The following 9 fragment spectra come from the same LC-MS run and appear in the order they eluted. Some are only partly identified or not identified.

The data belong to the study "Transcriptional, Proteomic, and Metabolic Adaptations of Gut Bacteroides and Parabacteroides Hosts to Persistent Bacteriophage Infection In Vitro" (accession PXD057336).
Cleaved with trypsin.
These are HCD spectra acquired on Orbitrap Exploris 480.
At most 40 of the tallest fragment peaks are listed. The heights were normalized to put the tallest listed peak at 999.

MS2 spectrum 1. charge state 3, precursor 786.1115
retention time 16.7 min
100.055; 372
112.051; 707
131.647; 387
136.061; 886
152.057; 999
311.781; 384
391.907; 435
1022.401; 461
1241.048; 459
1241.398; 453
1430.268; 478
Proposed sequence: unidentified
Observed mass: 2355.313 Da

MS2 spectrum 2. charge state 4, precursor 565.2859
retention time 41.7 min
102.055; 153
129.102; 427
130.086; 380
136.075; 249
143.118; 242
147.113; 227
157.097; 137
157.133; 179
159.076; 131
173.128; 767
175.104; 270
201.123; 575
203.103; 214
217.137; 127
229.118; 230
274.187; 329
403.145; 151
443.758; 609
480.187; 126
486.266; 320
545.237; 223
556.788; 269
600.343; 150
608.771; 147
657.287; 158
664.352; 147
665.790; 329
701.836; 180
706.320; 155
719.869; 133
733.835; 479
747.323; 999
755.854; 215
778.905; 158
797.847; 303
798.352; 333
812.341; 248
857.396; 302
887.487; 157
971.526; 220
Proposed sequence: unidentified
Observed mass: 2257.114 Da

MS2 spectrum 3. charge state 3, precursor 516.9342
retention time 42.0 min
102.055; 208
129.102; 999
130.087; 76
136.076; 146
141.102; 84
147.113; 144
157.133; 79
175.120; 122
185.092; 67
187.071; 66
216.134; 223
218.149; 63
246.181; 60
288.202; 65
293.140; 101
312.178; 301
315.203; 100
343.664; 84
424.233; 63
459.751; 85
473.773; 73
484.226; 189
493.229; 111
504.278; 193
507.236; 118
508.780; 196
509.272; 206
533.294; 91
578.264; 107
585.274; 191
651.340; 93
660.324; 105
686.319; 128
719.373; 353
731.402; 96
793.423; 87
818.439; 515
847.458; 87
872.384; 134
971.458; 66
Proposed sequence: KETQTTENLSELR
How sure: 0.85
Mods: none
Explained intensity: 11%
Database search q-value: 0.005
Observed mass: 1547.781 Da
Residues whose order the peaks leave open: K1-E7, N8-L9, S10-E11
Peak annotations: {"102.055": "imm. E", "504.278": "y4", "175.120": "y1", "731.402": "y6", "288.202": "y2"}
Probable co-eluting peptide: APM[Oxidation]YVVGETTGDHR, charge 3, m/z 516.91; its peaks: y2 312.178, y4 484.226, b5 578.264, y5 585.274, y6 686.319, y8 872.384, y9 971.458

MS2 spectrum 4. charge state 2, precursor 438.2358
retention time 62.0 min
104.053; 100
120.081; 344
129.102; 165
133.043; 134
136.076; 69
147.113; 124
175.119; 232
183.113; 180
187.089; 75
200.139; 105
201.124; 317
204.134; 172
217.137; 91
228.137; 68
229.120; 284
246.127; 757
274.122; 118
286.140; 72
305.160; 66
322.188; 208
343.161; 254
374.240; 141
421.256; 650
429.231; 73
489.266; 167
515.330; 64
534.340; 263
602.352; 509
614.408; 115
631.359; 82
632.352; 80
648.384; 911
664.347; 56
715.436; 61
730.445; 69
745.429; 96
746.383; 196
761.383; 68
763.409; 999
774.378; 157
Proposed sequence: SWLDNLK
How sure: 0.40
Competing matches: SWIDNLK - 0.40
I/L variants: identical fragment masses.
Observed mass: 874.457 Da
Peak annotations under the best match: {"246.127": "a2", "602.352": "y5", "343.161": "internal LDN", "489.266": "y4", "129.102": "y1-H2O", "374.240": "y3", "147.113": "y1", "274.122": "b2", "429.231": "prec-H2O²⁺"}

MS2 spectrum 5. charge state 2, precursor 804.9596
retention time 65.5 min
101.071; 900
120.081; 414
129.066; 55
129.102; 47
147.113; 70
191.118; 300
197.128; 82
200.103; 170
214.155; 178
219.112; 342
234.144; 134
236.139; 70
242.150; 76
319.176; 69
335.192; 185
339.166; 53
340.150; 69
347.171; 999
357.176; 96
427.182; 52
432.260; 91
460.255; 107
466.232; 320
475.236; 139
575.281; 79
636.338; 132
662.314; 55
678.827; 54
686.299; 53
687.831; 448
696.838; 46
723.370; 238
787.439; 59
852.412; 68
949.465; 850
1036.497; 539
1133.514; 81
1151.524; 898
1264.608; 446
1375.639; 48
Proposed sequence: no peptide assigned
Observed mass: 1607.905 Da
Some peaks fit a peptide that may have been co-isolated: FAQIDSPESGIMTSK, charge 2, m/z 805.89; its peaks: y1 147.113, b2 219.112, y2 234.144, y3 335.192, b3 347.171, b4 460.255, y4 466.232, b5 575.281, y6 636.338, b6 662.314, y7 723.370, y8 852.412, y9 949.465, y10 1036.497, y11 1151.524, y12 1264.608

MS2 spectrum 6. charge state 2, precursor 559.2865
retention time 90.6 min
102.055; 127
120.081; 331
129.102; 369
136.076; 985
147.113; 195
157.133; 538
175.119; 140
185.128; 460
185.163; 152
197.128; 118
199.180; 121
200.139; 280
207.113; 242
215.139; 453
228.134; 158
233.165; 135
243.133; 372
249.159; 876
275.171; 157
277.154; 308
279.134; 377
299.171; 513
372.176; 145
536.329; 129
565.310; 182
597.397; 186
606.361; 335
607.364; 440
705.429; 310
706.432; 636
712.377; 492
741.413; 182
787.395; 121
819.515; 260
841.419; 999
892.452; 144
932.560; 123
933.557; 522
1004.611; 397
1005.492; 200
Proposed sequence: LYEFYQVR
How sure: 0.80
Observed mass: 1116.558 Da
Peak annotations: {"841.419": "y6", "136.076": "imm. Y", "249.159": "a2", "712.377": "y5", "120.081": "imm. F", "277.154": "b2", "565.310": "y4", "175.119": "y1", "102.055": "imm. E"}
Probable co-eluting peptide: IANLVAFLQK, charge 2, m/z 558.84; its peaks: y1 147.113, b2 185.128, y2 275.171, b3 299.171, y5 606.361, y6 705.429, y8 932.560

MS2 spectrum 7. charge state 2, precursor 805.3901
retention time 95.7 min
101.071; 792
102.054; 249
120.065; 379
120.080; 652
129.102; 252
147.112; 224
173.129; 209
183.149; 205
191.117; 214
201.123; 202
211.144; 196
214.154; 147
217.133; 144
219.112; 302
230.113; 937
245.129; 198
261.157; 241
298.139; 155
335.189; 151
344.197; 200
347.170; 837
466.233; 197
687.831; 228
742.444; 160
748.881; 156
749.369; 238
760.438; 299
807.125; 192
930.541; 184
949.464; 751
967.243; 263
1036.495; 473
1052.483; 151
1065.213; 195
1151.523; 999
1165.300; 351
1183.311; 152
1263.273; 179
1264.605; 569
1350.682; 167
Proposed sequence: no reliable match
Observed mass: 1608.766 Da

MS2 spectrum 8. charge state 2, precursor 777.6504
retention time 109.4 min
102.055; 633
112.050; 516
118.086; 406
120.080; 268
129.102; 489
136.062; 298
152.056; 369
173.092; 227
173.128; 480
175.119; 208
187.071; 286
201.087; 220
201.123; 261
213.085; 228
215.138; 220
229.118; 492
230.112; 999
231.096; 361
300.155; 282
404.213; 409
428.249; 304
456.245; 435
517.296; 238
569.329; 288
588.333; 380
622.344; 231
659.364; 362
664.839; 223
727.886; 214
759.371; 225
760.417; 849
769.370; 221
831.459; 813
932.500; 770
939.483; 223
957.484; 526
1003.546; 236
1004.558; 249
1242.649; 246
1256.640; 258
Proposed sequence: unidentified
Observed mass: 1553.286 Da
Some peaks fit a peptide that may have been co-isolated: IGEGVIATSELADAATATAAIAADK, charge 3, m/z 777.41; its peaks: b3 300.155, y4 404.213, b5 456.245, y5 517.296, b6 569.329, y6 588.333, y8 760.417, y9 831.459, y10 932.500, b10 957.484, y11 1003.546, b13 1256.640

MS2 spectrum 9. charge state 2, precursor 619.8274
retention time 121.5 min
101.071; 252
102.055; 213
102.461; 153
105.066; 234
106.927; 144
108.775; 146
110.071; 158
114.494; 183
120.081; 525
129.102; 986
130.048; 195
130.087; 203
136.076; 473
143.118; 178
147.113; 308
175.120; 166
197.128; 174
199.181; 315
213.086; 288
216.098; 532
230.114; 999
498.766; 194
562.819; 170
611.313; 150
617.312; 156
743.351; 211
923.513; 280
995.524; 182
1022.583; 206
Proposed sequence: unassigned
Observed mass: 1237.640 Da